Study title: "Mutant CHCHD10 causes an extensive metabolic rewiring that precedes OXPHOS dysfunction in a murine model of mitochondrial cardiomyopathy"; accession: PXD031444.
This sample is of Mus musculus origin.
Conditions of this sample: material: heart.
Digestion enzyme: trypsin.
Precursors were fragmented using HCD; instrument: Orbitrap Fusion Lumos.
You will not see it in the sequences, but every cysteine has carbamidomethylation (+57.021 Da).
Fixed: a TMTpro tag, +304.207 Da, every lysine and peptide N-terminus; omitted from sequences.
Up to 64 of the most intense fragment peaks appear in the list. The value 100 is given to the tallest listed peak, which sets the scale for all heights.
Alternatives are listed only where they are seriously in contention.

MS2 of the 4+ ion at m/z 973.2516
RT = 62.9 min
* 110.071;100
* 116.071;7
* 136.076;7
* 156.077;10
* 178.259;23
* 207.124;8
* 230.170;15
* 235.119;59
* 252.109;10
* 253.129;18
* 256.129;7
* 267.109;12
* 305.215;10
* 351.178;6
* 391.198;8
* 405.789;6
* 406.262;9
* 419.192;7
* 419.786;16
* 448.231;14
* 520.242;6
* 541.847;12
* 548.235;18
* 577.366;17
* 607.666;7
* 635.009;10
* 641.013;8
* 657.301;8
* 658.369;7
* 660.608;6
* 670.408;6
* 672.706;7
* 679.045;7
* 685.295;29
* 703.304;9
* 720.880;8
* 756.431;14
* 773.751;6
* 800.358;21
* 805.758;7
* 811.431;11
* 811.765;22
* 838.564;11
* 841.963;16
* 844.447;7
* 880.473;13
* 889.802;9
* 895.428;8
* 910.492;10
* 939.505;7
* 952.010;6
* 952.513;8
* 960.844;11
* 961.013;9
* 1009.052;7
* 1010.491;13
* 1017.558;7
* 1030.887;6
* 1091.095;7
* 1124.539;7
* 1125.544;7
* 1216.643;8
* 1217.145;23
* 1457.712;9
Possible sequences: {"TKPFAWGDGNHTLFHNPHVNPLPTGYEHP with an M+1 precursor": "55%", "TKPFAWGDGNHTLFHN(deam)PHVNPLPTGYEHP": "30%"}
Either deamidation, or the instrument picked a heavier isotope.
Source protein: Cytochrome c oxidase subunit 6A2, mitochondrial (Cox6a2, P43023)
Protein positions: 69-97
Precursor neutral mass: 3888.977 Da (M+1 peak)
Explained peaks for the leading candidate:
116.07	y1
253.13	y2
703.30	y6
800.36	y7
1010.49	y9
1124.54	y10
1457.71	y13
406.26	b1
838.56	b2
419.79	b2++
541.85	b4++
577.37	b5++
670.41	b6++
756.43	b8++
841.96	b10++
910.49	b11++
961.01	b12++
641.01	b12+++
1017.56	b13++
1091.10	b14++
1216.64	b16++
811.43	b16+++
235.12	y2-H2O
685.30	y6-H2O
895.43	y8-H2O
952.01	b12-H2O++
1009.05	b13-NH3++
252.11	int NH
256.13	int PTG
267.11	int EH
351.18	int HVN
419.19	int PTGY
448.23	int NPHV
548.24	int PTGYE
658.37	int PHVNPL
110.07	Imm-H
136.08	Imm-Y
305.22	intact tag
811.77	b16+++ iso1
952.51	b12-H2O++ iso1
1125.54	y10 iso1
1217.15	b16++ iso1